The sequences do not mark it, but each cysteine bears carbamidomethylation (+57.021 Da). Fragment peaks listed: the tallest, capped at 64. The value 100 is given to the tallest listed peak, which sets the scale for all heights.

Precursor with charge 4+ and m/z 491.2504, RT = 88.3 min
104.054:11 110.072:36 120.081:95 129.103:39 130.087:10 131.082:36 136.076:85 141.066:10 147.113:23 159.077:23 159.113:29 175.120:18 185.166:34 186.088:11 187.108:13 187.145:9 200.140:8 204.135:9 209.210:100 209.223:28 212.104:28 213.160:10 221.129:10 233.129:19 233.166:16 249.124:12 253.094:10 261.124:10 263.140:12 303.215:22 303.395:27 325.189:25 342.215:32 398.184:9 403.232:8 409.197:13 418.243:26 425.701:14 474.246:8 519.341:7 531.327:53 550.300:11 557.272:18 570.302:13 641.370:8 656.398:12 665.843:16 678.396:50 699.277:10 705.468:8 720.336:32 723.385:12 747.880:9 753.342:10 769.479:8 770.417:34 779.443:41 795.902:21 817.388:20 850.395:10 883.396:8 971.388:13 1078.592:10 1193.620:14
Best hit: VSANPYHDEGLTFIDRK
Match confidence: 99%
Modifications: none
Molecular formula: C87H132N24O28
Precursor mass error: +4.2 ppm
Precursor neutral mass: 1960.972 Da
Residues whose order the peaks leave open: V1-S2, A3-N4, P5-Y6, E9-L11
Peak annotations: 147.113 y1 +K, 303.215 y2 +R, 418.243 y3 +D, 531.327 y4 +I, 678.396 y5 +F, 779.443 y6 +T, 1078.592 y9 +EGL, 1193.620 y10 +D, 665.843 y11^2+ +H, 795.902 y13^2+ +PY, 187.108 b2 +VS, 129.103 y1-H2O, 130.087 y1-NH3, 159.113 a2, 398.184 int PYH, 699.277 int PYHDEG, 110.072 immonium H, 120.081 immonium F, 136.076 immonium Y

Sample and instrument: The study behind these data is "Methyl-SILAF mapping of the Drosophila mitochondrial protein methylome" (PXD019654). The sample comes from Drosophila melanogaster. The peptides come from proteins digested with trypsin. MS/MS fragmentation: HCD.